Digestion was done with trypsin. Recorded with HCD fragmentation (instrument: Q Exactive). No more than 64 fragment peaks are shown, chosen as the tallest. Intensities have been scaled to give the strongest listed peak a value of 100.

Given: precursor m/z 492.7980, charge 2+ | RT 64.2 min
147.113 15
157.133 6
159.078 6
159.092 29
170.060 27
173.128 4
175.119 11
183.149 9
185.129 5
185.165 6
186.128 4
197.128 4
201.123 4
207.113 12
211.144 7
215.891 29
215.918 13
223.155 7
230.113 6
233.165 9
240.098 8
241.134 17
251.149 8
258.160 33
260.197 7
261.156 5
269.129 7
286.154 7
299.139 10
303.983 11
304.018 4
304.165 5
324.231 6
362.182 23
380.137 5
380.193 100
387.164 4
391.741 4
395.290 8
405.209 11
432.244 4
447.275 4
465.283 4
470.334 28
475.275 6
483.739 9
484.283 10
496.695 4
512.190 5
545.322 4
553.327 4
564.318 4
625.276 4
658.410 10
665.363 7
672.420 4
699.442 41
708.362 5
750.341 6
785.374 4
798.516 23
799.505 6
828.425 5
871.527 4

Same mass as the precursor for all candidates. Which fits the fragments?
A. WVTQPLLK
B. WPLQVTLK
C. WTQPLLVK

A, which is WVTQPLLK. In terms of matched b and y ions, the counts are 6 for A, 3 for B and 2 for C.

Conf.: firm
Labelled peaks: {"147.113": "y1", "159.092": "Imm-W", "258.160": "a2", "260.197": "y2", "286.154": "b2", "324.231": "int PLL", "470.334": "y4", "484.283": "parent-17^2+", "699.442": "y6", "708.362": "b6-17", "798.516": "y7"}